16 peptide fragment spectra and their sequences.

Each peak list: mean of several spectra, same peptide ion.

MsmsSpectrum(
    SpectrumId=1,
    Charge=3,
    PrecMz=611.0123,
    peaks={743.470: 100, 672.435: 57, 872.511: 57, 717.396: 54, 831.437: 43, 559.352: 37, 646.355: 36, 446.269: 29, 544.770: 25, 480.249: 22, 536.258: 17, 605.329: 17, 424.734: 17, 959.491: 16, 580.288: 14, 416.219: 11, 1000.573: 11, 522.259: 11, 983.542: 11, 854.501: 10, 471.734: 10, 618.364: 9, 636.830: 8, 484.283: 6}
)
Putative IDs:
1. AGPLHGLANQEALLWLK (near certain)
Backbone bonds with an ion: 8 of 16
What each peak is: 446.269 (y3); 559.352 (y4); 672.435 (y5); 743.470 (y6); 872.511 (y7); 1000.573 (y8); 646.355 (b7); 717.396 (b8); 831.437 (b9); 416.219 (b9^2); 959.491 (b10); 480.249 (b10^2); 544.770 (b11^2); 580.288 (b12^2); 636.830 (b13^2); 854.501 (y7-18); 983.542 (y8-17); 471.734 (b10-17^2); 536.258 (b11-17^2); 618.364 (a7); 605.329 (p-17^3); 484.283 (internal ALLW)

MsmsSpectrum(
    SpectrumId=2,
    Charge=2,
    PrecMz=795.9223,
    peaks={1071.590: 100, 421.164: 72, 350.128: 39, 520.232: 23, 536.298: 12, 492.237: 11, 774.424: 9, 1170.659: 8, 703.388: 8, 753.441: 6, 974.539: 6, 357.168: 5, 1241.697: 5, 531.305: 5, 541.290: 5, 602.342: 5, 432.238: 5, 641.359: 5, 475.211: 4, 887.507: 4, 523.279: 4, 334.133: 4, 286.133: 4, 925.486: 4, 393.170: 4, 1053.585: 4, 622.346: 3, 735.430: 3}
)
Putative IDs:
1. DAYAVPSLATAVLGDK (near certain)
Backbone bonds with an ion: 10 of 15
What each peak is: 432.238 (y4); 531.305 (y5); 602.342 (y6); 703.388 (y7); 774.424 (y8); 887.507 (y9); 974.539 (y10); 1071.590 (y11); 536.298 (y11^2); 1170.659 (y12); 1241.697 (y13); 350.128 (b3); 421.164 (b4); 520.232 (b5); 1053.585 (y11-18); 393.170 (a4); 492.237 (a5); 286.133 (internal LGD); 541.290 (internal PSLATA)

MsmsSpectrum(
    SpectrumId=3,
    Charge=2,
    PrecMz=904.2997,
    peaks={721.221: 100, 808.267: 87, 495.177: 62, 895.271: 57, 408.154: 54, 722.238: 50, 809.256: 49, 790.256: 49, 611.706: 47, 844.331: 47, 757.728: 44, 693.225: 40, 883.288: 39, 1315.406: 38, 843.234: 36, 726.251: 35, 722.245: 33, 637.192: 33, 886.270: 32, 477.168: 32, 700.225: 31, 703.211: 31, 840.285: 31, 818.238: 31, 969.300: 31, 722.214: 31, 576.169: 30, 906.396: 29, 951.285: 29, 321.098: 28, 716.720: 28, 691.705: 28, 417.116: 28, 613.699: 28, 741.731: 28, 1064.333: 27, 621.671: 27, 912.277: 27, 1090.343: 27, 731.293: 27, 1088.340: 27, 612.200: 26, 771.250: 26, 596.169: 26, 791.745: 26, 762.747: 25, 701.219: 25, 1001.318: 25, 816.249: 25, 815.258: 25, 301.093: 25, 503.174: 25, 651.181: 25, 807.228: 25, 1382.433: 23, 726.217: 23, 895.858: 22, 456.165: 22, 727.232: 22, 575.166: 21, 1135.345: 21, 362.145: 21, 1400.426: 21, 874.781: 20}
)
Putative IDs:
1. ANC[Carbamidomethyl]SC[Carbamidomethyl]GASC[Carbamidomethyl]NC[Carbamidomethyl]ASC[Carbamidomethyl]ASA (very likely)
Backbone bonds with an ion: 6 of 16
What each peak is: 408.154 (y4); 495.177 (y5); 726.251 (y7); 840.285 (y8); 721.221 (b7); 808.267 (b8); 1400.426 (b13); 477.168 (y5-18); 575.166 (b5-18); 576.169 (b5-17); 703.211 (b7-18); 790.256 (b8-18); 951.285 (b9-17); 1064.333 (b10-18); 1382.433 (b13-18); 693.225 (a7); 895.271 (p-18^2); 722.214 (b7 M+1)

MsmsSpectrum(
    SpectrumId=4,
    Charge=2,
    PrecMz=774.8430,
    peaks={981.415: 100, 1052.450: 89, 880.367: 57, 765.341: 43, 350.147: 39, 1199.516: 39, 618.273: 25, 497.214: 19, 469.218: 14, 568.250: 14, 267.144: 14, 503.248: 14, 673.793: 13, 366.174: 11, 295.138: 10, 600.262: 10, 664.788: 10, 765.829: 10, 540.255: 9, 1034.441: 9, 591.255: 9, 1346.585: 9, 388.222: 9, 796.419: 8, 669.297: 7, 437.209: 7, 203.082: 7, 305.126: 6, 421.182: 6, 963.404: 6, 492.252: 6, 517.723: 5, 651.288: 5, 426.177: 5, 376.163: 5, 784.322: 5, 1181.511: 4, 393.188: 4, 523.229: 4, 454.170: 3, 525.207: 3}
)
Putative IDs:
1. AMFFATDFDDNVR (near certain)
Backbone bonds with an ion: 9 of 12
What each peak is: 388.222 (y3); 503.248 (y4); 618.273 (y5); 765.341 (y6); 880.367 (y7); 981.415 (y8); 1052.450 (y9); 1199.516 (y10); 600.262 (y10^2); 1346.585 (y11); 673.793 (y11^2); 203.082 (b2); 350.147 (b3); 497.214 (b4); 568.250 (b5); 669.297 (b6); 784.322 (b7); 963.404 (y8-18); 1034.441 (y9-18); 517.723 (y9-18^2); 1181.511 (y10-18); 591.255 (y10-18^2); 664.788 (y11-18^2); 651.288 (b6-18); 469.218 (a4); 540.255 (a5); 765.829 (p-18^2); 267.144 (internal FF-28); 295.138 (internal FF); 366.174 (internal FFA); 426.177 (internal MFF)

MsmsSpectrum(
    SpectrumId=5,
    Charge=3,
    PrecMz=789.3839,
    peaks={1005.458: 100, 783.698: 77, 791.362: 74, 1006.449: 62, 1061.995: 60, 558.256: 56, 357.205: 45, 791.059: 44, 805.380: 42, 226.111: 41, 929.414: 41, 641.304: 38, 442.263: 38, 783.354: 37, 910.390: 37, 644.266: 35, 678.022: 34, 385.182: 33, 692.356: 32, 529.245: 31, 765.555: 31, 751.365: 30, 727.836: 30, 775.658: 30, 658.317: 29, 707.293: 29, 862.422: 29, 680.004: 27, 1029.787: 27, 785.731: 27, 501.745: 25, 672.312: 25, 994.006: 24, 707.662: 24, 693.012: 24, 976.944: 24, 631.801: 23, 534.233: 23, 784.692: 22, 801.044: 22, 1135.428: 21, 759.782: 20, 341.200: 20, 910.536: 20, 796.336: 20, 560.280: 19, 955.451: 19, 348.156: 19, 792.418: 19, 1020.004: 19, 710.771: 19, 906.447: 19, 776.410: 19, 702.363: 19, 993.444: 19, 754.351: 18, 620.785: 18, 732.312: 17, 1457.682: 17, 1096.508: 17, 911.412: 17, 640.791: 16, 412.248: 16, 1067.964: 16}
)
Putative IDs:
1. DKLGN[Deamidated]DITVEAWLNTHGPNDR (near certain)
Backbone bonds with an ion: 13 of 20
What each peak is: 558.256 (y5); 348.156 (y6^2); 796.336 (y7); 910.390 (y8); 640.791 (y11^2); 805.380 (y14^2); 976.944 (y17^2); 1005.458 (y18^2); 1061.995 (y19^2); 357.205 (b3); 529.245 (b5); 644.266 (b6); 672.312 (b12^2); 1096.508 (b20^2); 1006.449 (y9-17); 631.801 (y11-18^2); 226.111 (b2-18); 783.354 (p-18^3); 783.698 (p-17^3)

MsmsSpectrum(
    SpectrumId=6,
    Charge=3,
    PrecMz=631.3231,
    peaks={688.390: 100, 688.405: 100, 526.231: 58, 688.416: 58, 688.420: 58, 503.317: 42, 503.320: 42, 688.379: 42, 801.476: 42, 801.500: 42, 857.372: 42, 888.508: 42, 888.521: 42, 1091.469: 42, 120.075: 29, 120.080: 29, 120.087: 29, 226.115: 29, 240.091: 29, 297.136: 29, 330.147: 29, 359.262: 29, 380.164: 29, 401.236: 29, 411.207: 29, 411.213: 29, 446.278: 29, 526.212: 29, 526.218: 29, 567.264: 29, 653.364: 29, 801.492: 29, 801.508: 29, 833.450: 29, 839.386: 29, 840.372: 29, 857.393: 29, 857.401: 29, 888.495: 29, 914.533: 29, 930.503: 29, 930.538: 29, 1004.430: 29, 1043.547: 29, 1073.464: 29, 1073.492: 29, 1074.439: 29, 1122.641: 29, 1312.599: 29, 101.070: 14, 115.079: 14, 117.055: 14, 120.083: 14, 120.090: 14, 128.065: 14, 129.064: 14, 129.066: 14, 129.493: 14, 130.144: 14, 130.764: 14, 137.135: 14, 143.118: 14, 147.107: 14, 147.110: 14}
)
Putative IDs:
1. DPGQQPFSFSIGQGSVIK (near certain)
Backbone bonds with an ion: 10 of 17
What each peak is: 147.110 (y1); 359.262 (y3); 446.278 (y4); 503.320 (y5); 688.405 (y7); 801.476 (y8); 401.236 (y8^2); 888.521 (y9); 1122.641 (y11); 526.231 (b5); 857.372 (b8); 1004.430 (b9); 1091.469 (b10); 380.164 (b4-18); 839.386 (b8-18); 840.372 (b8-17); 1073.464 (b10-18); 1074.439 (b10-17); 101.070 (Imm-Q); 120.080 (Imm-F)

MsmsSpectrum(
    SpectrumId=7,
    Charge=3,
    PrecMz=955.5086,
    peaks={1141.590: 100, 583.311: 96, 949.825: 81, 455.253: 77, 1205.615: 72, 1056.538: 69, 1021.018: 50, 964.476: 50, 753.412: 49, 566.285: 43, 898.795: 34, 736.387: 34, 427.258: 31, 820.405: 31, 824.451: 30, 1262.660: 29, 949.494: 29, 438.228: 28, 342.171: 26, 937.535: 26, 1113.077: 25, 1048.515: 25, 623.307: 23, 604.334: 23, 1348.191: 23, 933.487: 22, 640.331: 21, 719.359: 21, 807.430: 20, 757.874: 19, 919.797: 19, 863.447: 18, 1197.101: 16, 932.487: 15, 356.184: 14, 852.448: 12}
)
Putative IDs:
1. AVGNLQGLALSDVLSHQLDITDASSIAR (near certain)
Backbone bonds with an ion: 15 of 27
What each peak is: 604.334 (y6); 719.359 (y7); 820.405 (y8); 933.487 (y9); 1048.515 (y10); 863.447 (y16^2); 964.476 (y18^2); 1021.018 (y19^2); 1056.538 (y20^2); 1113.077 (y21^2); 1141.590 (y22^2); 1205.615 (y23^2); 898.795 (y26^3); 342.171 (b4); 455.253 (b5); 583.311 (b6); 640.331 (b7); 753.412 (b8); 824.451 (b9); 937.535 (b10); 852.448 (b17^2); 1197.101 (y23-17^2); 438.228 (b5-17); 566.285 (b6-17); 623.307 (b7-17); 736.387 (b8-17); 807.430 (b9-17); 427.258 (a5); 949.494 (p-18^3); 949.825 (p-17^3); 356.184 (internal NLQ)

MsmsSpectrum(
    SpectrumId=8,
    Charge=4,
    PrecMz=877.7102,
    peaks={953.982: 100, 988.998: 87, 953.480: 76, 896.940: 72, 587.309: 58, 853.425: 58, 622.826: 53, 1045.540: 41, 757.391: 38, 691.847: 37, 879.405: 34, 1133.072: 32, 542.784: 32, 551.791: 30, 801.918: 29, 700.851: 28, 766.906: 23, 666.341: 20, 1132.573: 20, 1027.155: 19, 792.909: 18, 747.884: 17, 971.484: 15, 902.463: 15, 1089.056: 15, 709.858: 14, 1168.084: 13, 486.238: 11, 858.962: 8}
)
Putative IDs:
1. APHSLDAPLSLAASSLAISPDGSISAELSHPSRPR (very likely)
Backbone bonds with an ion: 10 of 34
What each peak is: 853.425 (y16^2); 896.940 (y17^2); 953.480 (y18^2); 988.998 (y19^2); 1045.540 (y20^2); 1089.056 (y21^2); 1132.573 (y22^2); 1168.084 (y23^2); 902.463 (b9); 551.791 (b11^2); 587.309 (b12^2); 622.826 (b13^2); 666.341 (b14^2); 709.858 (b15^2); 801.918 (b17^2); 971.484 (b10-18); 542.784 (b11-18^2); 700.851 (b15-18^2); 757.391 (b16-18^2); 792.909 (b17-18^2); 953.982 (y18^2 M+1); 1133.072 (y22^2 M+1)

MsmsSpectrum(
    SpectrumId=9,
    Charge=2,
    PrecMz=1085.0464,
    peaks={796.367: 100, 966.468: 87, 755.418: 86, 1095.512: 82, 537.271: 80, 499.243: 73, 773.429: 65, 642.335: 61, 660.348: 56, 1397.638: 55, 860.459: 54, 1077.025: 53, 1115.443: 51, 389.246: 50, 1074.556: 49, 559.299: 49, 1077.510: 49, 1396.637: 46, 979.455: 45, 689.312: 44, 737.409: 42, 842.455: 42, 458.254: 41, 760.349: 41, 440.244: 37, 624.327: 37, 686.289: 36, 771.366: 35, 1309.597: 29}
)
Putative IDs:
1. AISSVTTLSDVEGLC[Carbamidomethyl]VSFAGR (very likely)
Backbone bonds with an ion: 9 of 20
What each peak is: 537.271 (y5); 796.367 (y7); 966.468 (y9); 1095.512 (y10); 1309.597 (y12); 1396.637 (y13); 458.254 (b5); 559.299 (b6); 660.348 (b7); 773.429 (b8); 860.459 (b9); 1074.556 (b11); 1077.510 (y10-18); 440.244 (b5-18); 642.335 (b7-18); 755.418 (b8-18); 842.455 (b9-18); 1397.638 (y13 M+1)

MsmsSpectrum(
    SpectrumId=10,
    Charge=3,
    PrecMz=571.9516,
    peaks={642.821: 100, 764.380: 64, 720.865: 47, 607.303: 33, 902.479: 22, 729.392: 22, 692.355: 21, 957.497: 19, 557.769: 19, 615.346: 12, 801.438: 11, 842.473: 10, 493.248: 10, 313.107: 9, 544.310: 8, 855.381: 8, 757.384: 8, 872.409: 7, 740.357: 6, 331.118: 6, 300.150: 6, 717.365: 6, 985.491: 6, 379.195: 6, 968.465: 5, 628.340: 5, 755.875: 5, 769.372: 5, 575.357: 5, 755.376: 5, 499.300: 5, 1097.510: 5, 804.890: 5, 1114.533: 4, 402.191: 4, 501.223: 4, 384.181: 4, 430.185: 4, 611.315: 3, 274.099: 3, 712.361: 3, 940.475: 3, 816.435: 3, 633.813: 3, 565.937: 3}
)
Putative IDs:
1. DASGVAVELDEEARPR (near certain)
Backbone bonds with an ion: 11 of 15
What each peak is: 499.300 (y4); 628.340 (y5); 757.384 (y6); 379.195 (y6^2); 872.409 (y7); 985.491 (y8); 493.248 (y8^2); 1114.533 (y9); 557.769 (y9^2); 607.303 (y10^2); 642.821 (y11^2); 692.355 (y12^2); 720.865 (y13^2); 764.380 (y14^2); 274.099 (b3); 331.118 (b4); 430.185 (b5); 501.223 (b6); 611.315 (y5-17); 740.357 (y6-17); 855.381 (y7-17); 968.465 (y8-17); 1097.510 (y9-17); 633.813 (y11-18^2); 755.376 (y14-18^2); 313.107 (b4-18); 402.191 (a5); 565.937 (p-18^3); 300.150 (internal AVE); 755.875 (y14-18^2 M+1)

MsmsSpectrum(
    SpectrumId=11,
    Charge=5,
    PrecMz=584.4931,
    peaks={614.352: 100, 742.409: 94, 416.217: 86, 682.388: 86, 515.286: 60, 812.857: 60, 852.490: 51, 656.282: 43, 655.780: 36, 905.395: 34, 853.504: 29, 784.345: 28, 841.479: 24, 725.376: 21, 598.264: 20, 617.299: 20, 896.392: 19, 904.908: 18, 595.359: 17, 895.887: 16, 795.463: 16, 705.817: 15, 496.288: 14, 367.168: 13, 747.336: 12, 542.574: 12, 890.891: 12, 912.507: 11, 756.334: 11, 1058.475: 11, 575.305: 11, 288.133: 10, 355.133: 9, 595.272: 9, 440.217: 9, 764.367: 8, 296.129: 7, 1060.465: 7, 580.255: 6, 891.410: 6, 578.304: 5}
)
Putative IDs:
1. ASAHLHFYMHDVTGGPSPTAVQVVSGPR (near certain)
Backbone bonds with an ion: 15 of 27
What each peak is: 416.217 (y4); 515.286 (y5); 614.352 (y6); 742.409 (y7); 841.479 (y8); 912.507 (y9); 367.168 (b4); 617.299 (b6); 764.367 (b7); 1058.475 (b9); 598.264 (b10^2); 655.780 (b11^2); 784.345 (b14^2); 812.857 (b15^2); 904.908 (b17^2); 725.376 (y7-17); 895.887 (b17-18^2); 296.129 (internal SAH); 656.282 (b11^2 M+1); 896.392 (b17-18^2 M+1); 905.395 (b17^2 M+1)

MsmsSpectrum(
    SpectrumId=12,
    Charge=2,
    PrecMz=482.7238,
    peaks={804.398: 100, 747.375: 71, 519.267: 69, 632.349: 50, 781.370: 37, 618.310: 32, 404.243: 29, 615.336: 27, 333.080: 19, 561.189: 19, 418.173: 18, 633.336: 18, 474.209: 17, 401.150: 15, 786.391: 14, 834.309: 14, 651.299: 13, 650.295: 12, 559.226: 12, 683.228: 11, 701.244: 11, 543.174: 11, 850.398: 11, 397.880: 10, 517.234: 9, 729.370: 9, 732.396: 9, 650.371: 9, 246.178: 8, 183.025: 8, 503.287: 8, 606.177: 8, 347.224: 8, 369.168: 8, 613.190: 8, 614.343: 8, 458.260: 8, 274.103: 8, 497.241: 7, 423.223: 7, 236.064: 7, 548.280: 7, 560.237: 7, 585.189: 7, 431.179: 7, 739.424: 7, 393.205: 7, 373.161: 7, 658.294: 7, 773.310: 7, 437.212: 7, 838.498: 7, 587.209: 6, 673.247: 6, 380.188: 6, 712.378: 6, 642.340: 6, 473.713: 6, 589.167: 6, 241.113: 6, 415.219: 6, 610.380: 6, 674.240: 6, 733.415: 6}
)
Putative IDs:
1. C[Carbamidomethyl]GDIDSAVK (near certain)
Backbone bonds with an ion: 6 of 8
What each peak is: 246.178 (y2); 404.243 (y4); 519.267 (y5); 632.349 (y6); 747.375 (y7); 804.398 (y8); 333.080 (b3); 561.189 (b5); 614.343 (y6-18); 729.370 (y7-18); 786.391 (y8-18); 543.174 (b5-18); 701.244 (b7-18); 473.713 (p-18^2); 474.209 (p-17^2); 274.103 (internal DSA); 373.161 (internal DSAV)

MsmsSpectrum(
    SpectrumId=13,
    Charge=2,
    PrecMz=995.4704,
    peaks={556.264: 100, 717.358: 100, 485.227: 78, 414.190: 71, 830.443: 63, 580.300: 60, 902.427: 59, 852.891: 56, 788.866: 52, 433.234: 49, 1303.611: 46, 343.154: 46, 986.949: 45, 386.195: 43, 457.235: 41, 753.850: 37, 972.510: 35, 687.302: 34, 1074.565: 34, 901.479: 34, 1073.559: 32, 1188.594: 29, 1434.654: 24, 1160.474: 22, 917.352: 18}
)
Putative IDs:
1. ADVGAAAMDDTAALHFASQK (near certain)
Backbone bonds with an ion: 15 of 19
What each peak is: 433.234 (y4); 580.300 (y5); 717.358 (y6); 830.443 (y7); 901.479 (y8); 972.510 (y9); 1073.559 (y10); 1188.594 (y11); 1303.611 (y12); 1434.654 (y13); 788.866 (y15^2); 852.891 (y17^2); 902.427 (y18^2); 343.154 (b4); 414.190 (b5); 485.227 (b6); 556.264 (b7); 687.302 (b8); 917.352 (b10); 1160.474 (b13); 386.195 (a5); 457.235 (a6); 986.949 (p-17^2); 1074.565 (y10 M+1)

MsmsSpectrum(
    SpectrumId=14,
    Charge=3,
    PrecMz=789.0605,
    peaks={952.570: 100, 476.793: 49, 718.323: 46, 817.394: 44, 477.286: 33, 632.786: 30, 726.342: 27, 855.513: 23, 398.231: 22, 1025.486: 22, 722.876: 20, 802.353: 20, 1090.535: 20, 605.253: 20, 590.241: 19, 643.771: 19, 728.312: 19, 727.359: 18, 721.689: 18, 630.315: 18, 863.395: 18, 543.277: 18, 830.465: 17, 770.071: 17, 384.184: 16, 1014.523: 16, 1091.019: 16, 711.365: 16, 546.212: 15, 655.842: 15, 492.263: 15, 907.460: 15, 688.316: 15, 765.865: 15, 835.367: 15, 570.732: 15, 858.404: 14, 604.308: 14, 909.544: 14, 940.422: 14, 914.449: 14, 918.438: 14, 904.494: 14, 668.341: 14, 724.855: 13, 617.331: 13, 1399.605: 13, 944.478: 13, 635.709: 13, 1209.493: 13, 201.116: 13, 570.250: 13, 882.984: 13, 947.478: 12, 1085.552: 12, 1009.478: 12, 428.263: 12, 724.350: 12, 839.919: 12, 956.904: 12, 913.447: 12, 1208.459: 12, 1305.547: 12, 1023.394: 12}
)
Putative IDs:
1. ADPVSAFGGIVAFNTTVDEDLAR (very likely)
Backbone bonds with an ion: 7 of 22
What each peak is: 718.323 (y6); 817.394 (y7); 918.438 (y8); 688.316 (b7); 802.353 (b9); 1014.523 (b11); 1085.552 (b12)

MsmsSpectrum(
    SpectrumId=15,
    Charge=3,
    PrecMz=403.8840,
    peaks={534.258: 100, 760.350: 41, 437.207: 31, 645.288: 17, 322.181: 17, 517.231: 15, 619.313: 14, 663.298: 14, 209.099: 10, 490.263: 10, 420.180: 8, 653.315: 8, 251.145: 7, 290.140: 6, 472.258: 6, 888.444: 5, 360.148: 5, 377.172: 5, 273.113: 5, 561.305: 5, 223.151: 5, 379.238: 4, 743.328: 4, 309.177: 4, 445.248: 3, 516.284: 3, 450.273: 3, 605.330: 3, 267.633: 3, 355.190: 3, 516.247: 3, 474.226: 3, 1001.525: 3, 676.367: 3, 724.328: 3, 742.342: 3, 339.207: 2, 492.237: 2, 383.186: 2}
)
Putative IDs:
1. AHLKPEPFDR (near certain)
Backbone bonds with an ion: 7 of 9
What each peak is: 290.140 (y2); 437.207 (y3); 534.258 (y4); 267.633 (y4^2); 663.298 (y5); 760.350 (y6); 888.444 (y7); 1001.525 (y8); 209.099 (b2); 322.181 (b3); 450.273 (b4); 676.367 (b6); 273.113 (y2-17); 420.180 (y3-17); 516.247 (y4-18); 517.231 (y4-17); 645.288 (y5-18); 742.342 (y6-18); 743.328 (y6-17); 223.151 (internal HL-28); 251.145 (internal HL); 355.190 (internal KPE); 360.148 (internal PFD); 379.238 (internal HLK)

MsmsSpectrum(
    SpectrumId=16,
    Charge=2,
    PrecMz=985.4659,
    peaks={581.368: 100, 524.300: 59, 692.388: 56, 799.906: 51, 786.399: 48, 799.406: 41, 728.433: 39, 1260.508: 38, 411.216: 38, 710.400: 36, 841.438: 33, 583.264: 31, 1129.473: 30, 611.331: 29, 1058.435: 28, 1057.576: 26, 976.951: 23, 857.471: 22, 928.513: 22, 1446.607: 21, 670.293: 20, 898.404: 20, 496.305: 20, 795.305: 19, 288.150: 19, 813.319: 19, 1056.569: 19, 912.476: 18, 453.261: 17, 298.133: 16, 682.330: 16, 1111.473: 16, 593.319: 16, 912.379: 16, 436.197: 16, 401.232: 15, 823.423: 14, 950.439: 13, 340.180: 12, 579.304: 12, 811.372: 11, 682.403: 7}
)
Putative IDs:
1. APELLSVMAC[Carbamidomethyl]SEVFDSSK (near certain)
Backbone bonds with an ion: 12 of 17
What each peak is: 436.197 (y4); 583.264 (y5); 682.330 (y6); 811.372 (y7); 898.404 (y8); 1058.435 (y9); 1129.473 (y10); 1260.508 (y11); 1446.607 (y13); 298.133 (b3); 411.216 (b4); 524.300 (b5); 611.331 (b6); 710.400 (b7); 841.438 (b8); 912.476 (b9); 593.319 (b6-18); 692.388 (b7-18); 823.423 (b8-18); 496.305 (a5); 682.403 (a7); 340.180 (internal PEL); 453.261 (internal PELL)

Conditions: The material is from Zea mays. The spectra were recorded with CID fragmentation.